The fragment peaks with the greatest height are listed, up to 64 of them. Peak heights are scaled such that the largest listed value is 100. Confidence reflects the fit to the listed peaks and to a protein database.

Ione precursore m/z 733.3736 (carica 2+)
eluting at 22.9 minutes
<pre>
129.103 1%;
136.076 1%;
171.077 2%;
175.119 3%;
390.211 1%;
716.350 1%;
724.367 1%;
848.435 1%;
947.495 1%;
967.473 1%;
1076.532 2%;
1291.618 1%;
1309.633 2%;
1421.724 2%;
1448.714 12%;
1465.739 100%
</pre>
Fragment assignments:
y1	175.119
y3	390.211
y11	1309.633
b7	848.435
b8	947.495
b9	1076.532
b11	1291.618
precursor-H2O++	724.367
precursor	1465.739
Imm-Y	136.076
Best candidate: RSQYEALVETNR
Confidence: highly likely
PTMs: none
Calculated mass: 1464.7321 Da
Matched intensity: 86%
Bonds covered: 5 of 11
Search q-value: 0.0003
Observed mass: 1464.733 Da

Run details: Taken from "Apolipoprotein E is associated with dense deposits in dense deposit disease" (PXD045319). This sample is of Homo sapiens origin. The study compares the glomerular proteome of two forms of C3 glomerulopathy, dense deposit disease and C3 glomerulonephritis, to explain why deposits appear dense only in dense deposit disease. Glomeruli were laser-microdissected from kidney biopsies of patient cases and controls and analysed by label-free LC-MS/MS. Sample conditions: material: laser-microdissected glomeruli (FFPE kidney biopsy). Protein cleavage by trypsin.